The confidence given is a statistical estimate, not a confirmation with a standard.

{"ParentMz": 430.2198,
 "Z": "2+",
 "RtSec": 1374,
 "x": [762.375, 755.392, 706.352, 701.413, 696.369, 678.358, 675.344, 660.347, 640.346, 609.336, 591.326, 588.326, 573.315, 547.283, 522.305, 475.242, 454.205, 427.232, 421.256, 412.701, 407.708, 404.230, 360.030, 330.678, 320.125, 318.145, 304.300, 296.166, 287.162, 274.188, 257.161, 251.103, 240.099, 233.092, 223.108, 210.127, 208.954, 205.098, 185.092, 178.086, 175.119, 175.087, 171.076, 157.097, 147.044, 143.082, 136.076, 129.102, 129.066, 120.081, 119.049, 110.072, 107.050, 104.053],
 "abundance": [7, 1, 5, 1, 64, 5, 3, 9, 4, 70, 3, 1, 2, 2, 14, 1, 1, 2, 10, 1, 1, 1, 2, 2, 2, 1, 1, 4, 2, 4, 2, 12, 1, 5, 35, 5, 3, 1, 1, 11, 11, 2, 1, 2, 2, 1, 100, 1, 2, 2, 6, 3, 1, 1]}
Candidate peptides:
- YSSTFVR - 0.99
Elemental formula: C39H58N10O12
Intensity explained: 78%
Cleavages seen: 6 of 6
Observed mass: 858.425 Da
Fragment assignments: 175.119: y1 | 274.188: y2 | 421.256: y3 | 522.305: y4 | 609.336: y5 | 696.369: y6 | 251.103: b2 | 257.161: y2-NH3 | 404.230: y3-NH3 | 591.326: y5-H2O | 296.166: y5-H2O 2+ | 678.358: y6-H2O | 233.092: b2-H2O | 320.125: b3-H2O | 223.108: a2 | 120.081: imm(F) | 136.076: imm(Y)

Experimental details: Sample from Homo sapiens. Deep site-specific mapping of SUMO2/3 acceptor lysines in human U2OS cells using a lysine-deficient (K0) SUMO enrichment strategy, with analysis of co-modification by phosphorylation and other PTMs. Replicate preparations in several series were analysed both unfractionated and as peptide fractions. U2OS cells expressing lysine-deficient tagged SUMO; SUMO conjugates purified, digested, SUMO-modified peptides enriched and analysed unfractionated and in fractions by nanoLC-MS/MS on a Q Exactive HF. Sample details: strain: U2OS; material: cells; method: Q Exactive HF; fraction: F3. Proteins were cut into peptides with trypsin. Fragmentation type: HCD.